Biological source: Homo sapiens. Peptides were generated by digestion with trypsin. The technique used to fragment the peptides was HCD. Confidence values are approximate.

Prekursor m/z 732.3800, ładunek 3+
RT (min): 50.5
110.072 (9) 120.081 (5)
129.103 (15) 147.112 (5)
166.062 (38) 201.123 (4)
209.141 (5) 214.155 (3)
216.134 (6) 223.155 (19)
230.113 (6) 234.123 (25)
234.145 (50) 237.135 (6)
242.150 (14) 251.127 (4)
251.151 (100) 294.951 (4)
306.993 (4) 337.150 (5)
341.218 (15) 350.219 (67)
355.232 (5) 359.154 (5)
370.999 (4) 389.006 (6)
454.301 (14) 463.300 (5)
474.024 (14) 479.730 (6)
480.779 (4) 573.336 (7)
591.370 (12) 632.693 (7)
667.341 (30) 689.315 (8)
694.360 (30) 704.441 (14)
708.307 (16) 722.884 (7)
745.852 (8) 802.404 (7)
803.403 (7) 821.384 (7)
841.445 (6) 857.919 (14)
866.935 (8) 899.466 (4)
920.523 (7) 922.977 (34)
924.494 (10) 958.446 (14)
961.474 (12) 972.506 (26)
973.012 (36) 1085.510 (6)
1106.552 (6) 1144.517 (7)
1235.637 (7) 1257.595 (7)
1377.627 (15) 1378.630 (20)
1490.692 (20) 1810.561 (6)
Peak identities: 147.112 -> y1 +K, 234.145 -> y2 +S, 708.307 -> y6, 821.384 -> y7 +L, 958.446 -> y8 +H, 479.730 -> y8^2, 1377.627 -> y12, 689.315 -> y12^2, 1490.692 -> y13 +L, 745.852 -> y13^2, 802.404 -> y14^2 +I, 922.977 -> y16^2 +LQ, 972.506 -> y17^2 +V, 694.360 -> y18^3 +H, 251.151 -> b2 +IH, 350.219 -> b3 +V, 463.300 -> b4 +L, 591.370 -> b5 +Q, 704.441 -> b6 +I, 129.103 -> y1-H2O, 216.134 -> y2-H2O, 857.919 -> y15-NH3^2, 223.155 -> a2, 209.141 -> int(HV-CO), 214.155 -> int(LQ-CO), 237.135 -> int(HV), 242.150 -> int(LQ), 341.218 -> int(VLQ), 355.232 -> int(LQI), 454.301 -> int(VLQI), 110.072 -> immonium H, 120.081 -> immonium F, 973.012 -> y17^2 isotope, 1378.630 -> y12 isotope
Peptide candidates:
* IHVLQILGQSFHLTEEDSK via the M+1 peak (confidence 0.90)
Chemical formula: C98H156N26O31; Explained intensity: 70%; Protein match: NBAS subunit of NRZ tethering complex (NBAS, A2RRP1); Organism: Homo sapiens; Stretches of unproven order: G8-F11, T14-D17